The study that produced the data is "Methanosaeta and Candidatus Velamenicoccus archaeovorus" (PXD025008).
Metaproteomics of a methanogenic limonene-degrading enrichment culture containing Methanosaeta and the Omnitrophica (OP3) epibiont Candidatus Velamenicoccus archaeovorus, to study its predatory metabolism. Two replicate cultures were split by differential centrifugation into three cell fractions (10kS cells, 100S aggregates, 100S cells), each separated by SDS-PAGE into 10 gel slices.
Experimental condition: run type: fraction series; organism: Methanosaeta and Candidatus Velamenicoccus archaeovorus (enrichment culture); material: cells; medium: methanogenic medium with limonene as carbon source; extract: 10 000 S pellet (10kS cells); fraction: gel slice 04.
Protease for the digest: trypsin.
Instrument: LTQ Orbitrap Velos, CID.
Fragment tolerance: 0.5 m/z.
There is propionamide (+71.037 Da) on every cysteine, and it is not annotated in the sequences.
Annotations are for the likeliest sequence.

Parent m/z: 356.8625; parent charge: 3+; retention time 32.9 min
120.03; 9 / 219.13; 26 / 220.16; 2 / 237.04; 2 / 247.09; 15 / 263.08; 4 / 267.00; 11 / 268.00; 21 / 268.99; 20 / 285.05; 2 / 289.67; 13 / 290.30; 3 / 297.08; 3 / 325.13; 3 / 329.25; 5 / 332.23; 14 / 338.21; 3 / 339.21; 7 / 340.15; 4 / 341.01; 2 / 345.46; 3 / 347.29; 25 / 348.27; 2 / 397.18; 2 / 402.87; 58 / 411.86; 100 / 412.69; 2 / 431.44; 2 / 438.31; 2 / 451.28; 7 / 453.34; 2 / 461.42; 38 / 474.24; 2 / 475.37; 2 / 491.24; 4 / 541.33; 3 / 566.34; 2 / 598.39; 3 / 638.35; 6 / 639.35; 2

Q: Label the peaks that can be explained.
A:
* 332.23 = y3 +GKK
* 431.44 = y4 +V
* 289.67 = y5 2+ +F
* 347.29 = y6 2+ +D
* 411.86 = y7 2+ +E
* 461.42 = y8 2+ +V
* 247.09 = b2 +FV
* 491.24 = b4 +ED
* 638.35 = b5 +F
* 402.87 = y7-H2O 2+
* 219.13 = a2
* 120.03 = Imm-F
* 639.35 = b5 isotope

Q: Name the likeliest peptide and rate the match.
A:
#1 FVEDFVGKK | 0.99

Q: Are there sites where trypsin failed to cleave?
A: Number missed: 1, directly after K8.